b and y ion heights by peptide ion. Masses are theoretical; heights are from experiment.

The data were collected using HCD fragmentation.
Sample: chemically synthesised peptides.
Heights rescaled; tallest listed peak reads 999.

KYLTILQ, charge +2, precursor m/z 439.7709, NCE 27
147.076	999	y1
260.160	348	y2
292.166	22	b2
366.736	6	b6²⁺
373.245	12	y3
405.250	97	b3
474.292	22	y4
506.297	60	b4
587.376	6	y5
619.381	329	b5
732.465	210	b6

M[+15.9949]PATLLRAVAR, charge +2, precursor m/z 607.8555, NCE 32
175.119	999	y1
245.095	130	b2
246.156	50	y2
316.133	103	b3
345.224	28	y3
399.769	33	y7²⁺
416.262	223	y4
417.180	52	b4
450.293	39	y8²⁺
485.281	29	b9²⁺
485.811	74	y9²⁺
534.338	242	y10²⁺
799.449	34	b7
870.487	35	b8
899.578	33	y8
969.555	48	b9
970.616	33	y9
1040.592	214	b10

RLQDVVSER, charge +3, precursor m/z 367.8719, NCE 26
175.119	156	y1
199.629	22	b3²⁺
245.635	31	y4²⁺
257.143	24	b4²⁺
270.192	114	b2
304.162	38	y2
391.194	593	y3
398.251	98	b3
490.262	680	y4
513.278	999	b4
589.330	30	y5
612.346	283	b5
704.357	24	y6
711.415	6	b6

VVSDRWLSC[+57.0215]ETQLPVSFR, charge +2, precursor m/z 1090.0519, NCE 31
175.119	337	y1
199.144	49	b2
322.187	48	y2
409.219	109	y3
557.304	275	b5
605.341	496	y5
718.425	130	y6
856.468	120	b7
889.954	999	y14²⁺
947.531	237	y8
1076.573	51	y9
1232.573	161	b10
1236.604	44	y10
1323.636	135	y11
1436.720	44	y12
1574.763	62	b13
1622.800	48	y13